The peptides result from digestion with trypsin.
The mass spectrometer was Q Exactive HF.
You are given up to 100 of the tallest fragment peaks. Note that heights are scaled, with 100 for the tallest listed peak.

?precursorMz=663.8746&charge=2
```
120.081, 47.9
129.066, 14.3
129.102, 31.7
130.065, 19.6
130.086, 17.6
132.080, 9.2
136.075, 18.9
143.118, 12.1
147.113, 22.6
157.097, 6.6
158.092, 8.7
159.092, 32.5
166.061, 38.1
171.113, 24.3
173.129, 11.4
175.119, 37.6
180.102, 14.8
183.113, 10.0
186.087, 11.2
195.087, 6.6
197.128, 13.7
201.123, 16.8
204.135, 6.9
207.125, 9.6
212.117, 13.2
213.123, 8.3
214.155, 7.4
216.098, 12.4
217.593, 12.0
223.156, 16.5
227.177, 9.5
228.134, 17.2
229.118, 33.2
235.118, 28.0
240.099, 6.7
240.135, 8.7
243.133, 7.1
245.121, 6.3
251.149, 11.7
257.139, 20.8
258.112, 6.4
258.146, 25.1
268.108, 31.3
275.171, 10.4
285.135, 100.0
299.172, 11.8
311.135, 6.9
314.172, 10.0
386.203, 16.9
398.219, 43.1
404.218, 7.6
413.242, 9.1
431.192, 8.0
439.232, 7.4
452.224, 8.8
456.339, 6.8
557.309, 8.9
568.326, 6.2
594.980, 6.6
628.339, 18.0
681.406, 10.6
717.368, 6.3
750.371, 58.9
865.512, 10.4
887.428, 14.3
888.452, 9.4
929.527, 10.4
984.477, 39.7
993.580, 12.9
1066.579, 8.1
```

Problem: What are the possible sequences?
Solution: FHLLVAELEQK, 99%

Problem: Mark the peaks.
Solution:
147.113: y1
275.171: y2
404.218: y3
717.368: y6
929.527: y8
285.135: b2
398.219: b3
681.406: b6
129.102: y1-18
130.086: y1-17
258.146: y2-17
386.203: y3-18
257.139: a2
314.172: AEL internal
413.242: LVAE internal
120.081: imm. F

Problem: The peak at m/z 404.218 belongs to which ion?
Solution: The peak at m/z 404.218 is assigned to y3, which represents the last 3 residues (EQK), charge 1+.

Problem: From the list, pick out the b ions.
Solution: b2, b3 and b6.